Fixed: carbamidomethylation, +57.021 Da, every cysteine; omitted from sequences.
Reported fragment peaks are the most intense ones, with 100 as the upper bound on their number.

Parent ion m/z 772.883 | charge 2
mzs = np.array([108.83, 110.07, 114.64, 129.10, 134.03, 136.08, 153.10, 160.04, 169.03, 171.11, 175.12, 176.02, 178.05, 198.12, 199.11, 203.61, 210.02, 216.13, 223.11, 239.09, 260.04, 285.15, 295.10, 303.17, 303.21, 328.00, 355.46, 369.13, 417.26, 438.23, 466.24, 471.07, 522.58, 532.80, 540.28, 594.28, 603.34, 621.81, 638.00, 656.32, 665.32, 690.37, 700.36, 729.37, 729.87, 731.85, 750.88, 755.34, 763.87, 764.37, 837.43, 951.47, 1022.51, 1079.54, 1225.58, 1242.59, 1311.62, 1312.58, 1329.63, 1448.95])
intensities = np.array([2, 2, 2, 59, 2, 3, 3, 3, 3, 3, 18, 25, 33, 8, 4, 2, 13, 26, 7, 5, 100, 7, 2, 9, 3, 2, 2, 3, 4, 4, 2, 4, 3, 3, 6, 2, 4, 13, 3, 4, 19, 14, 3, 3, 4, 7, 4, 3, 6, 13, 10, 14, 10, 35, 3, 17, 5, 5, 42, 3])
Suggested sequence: SKSYGANFSWNKR
Match probability: 0.99
Alternatives: n/a
Mods: none | Formula: C69H101N21O20 | Theoretical neutral mass: 1543.7532 Da | Intensity explained: 51% | Backbone bonds with an ion: 12 of 12 | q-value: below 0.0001 | Neutral mass: 1543.751 Da
Fragment assignments:
y(11)	1329.63
y(9)	1079.54
b(2)	216.13
y(11)++	665.32
y(1)	175.12
y(10)	1242.59
y(5)	690.37
y(7)	951.47
prec-NH3++	764.37
y(10)++	621.81
y(6)	837.43
y(8)	1022.51
b(3)	303.17
b(2)-H2O	198.12
b(3)-H2O	285.15
prec-H2O++	763.87
y(9)++	540.28
y(11)-NH3	1312.58
y(11)-H2O	1311.62
y(4)	603.34
y(11)-H2O++	656.32
a(4)	438.23
y(3)	417.26
y(12)++ iso1	729.87
b(2)-NH3	199.11
y(10)-NH3	1225.58
imm. Y	136.08
y(12)++	729.37
y(2)	303.21
b(4)	466.24
b(6)	594.28

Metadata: Species listed for the study: Homo sapiens and Mus musculus. The proteins were cleaved with trypsin. The experiment used Q Exactive as its mass spectrometer.